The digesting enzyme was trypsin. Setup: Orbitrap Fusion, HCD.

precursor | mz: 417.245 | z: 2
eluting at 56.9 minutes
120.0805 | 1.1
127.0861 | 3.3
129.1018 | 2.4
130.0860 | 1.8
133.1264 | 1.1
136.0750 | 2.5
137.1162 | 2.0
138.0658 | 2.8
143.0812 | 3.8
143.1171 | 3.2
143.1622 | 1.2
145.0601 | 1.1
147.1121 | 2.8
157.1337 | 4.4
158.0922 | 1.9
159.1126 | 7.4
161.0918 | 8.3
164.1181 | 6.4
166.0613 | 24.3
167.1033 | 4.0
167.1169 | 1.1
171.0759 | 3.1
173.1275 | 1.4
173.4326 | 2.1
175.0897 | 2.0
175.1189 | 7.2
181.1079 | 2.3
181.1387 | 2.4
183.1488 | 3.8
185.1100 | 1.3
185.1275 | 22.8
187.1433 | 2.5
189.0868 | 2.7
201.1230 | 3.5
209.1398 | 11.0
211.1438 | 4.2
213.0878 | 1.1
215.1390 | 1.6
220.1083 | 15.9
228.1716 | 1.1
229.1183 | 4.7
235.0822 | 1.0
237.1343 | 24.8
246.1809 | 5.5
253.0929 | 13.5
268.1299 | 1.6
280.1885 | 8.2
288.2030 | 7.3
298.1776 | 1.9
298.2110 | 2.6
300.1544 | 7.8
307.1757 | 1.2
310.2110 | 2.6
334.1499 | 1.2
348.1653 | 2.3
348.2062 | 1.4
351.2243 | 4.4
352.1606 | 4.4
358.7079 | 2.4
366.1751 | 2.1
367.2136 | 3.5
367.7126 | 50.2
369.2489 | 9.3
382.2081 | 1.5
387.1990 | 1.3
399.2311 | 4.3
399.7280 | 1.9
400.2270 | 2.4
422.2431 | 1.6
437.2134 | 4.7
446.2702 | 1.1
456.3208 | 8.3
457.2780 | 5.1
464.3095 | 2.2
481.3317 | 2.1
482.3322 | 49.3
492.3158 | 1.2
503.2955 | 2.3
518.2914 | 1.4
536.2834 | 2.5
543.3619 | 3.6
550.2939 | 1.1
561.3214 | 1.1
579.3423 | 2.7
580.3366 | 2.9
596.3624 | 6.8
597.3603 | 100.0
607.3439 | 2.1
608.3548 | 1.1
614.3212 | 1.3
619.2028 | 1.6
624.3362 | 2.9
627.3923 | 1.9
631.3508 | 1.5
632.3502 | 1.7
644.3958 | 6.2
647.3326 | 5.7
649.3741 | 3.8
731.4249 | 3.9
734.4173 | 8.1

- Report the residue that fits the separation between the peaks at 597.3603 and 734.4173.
  Difference 137.0570, in line with histidine (H) (residue mass 137.0589).

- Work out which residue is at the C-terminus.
  Arginine (R)

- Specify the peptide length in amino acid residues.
  It contains 7 residues.

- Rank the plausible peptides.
  VHDLALR[+10.0083] (confidence 0.99)

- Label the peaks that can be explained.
  167.1169 [y1-H2O] | 185.1275 [y1] | 201.1230 [int. DL-CO] | 209.1398 [a2] | 229.1183 [int. DL] | 237.1343 [b2] | 253.0929 [int. HD] | 298.2110 [y2] | 300.1544 [int. DLA] | 334.1499 [b3-H2O] | 352.1606 [b3] | 358.7079 [y6-H2O++] | 366.1751 [int. HDL] | 367.7126 [y6++] | 369.2489 [y3] | 437.2134 [int. HDLA] | 482.3322 [y4] | 536.2834 [b5] | 579.3423 [y5-H2O] | 580.3366 [y5-NH3] | 597.3603 [y5] | 631.3508 [b6-H2O] | 649.3741 [b6] | 734.4173 [y6]